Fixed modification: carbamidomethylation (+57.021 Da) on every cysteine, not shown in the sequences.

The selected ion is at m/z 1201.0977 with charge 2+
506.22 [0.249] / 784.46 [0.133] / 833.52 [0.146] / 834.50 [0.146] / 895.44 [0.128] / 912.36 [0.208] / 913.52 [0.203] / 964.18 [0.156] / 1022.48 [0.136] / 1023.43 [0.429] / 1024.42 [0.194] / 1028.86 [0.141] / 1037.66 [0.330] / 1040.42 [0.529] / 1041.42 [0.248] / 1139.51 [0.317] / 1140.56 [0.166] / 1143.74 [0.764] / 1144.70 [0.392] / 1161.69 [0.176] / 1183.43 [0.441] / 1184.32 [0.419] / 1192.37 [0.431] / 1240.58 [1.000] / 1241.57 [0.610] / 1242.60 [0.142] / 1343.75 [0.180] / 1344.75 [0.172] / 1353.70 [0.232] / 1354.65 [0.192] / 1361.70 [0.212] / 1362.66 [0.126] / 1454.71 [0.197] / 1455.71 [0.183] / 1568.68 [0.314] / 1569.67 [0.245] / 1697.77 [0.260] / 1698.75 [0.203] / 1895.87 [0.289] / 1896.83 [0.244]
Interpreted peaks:
| m/z | ion |
|---|---|
| 506.22 | y5 |
| 784.46 | y7 |
| 833.52 | b7 |
| 895.44 | y8-NH3 |
| 912.36 | y8 |
| 964.18 | y17++ |
| 1022.48 | y9-H2O |
| 1023.43 | y9-NH3 |
| 1024.42 | y9-NH3 13C |
| 1037.66 | y18++ |
| 1040.42 | y9 |
| 1041.42 | y9 13C |
| 1139.51 | y10 |
| 1140.56 | y10 13C |
| 1143.74 | y20++ |
| 1161.69 | b10 |
| 1192.37 | p-H2O++ |
| 1240.58 | y11 |
| 1241.57 | y11 13C |
| 1343.75 | b12-H2O |
| 1344.75 | b12-H2O 13C |
| 1353.70 | y12 |
| 1354.65 | y12 13C |
| 1361.70 | b12 |
| 1362.66 | b12 13C |
| 1454.71 | y13 |
| 1455.71 | y13 13C |
| 1568.68 | y14 |
| 1569.67 | y14 13C |
| 1697.77 | y15 |
| 1698.75 | y15 13C |
| 1895.87 | b16 |
| 1896.83 | b16 13C |
First choice: DLVFTKENTITVQQYDSNGTK
Confidence: high
Also possible: none close
Modified residues: none
Calculated monoisotopic mass: 2400.1809 Da
Precursor mass error: -0.0 ppm
Share of listed intensity explained: 83%
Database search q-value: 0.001
Source protein: Outer surface protein A (ospA, P0CL66)
Organism: Borreliella burgdorferi
Neutral mass: 2400.181 Da
Residues whose order the peaks leave open: L2-V3, T5-K6, Y15-D16, S17-K21

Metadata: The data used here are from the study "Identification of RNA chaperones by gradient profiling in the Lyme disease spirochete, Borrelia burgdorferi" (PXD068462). Sample organism: Borreliella burgdorferi. Sample details: run type: fraction series; strain: B31-5A4; material: cell lysate; medium: BSK-II medium; extract: glycerol gradient 10-40% fraction; fraction: fraction 1. The sample was digested using trypsin. Measured on LTQ Orbitrap Velos (CID). Low-resolution MS/MS; allow 0.5 m/z on fragment masses.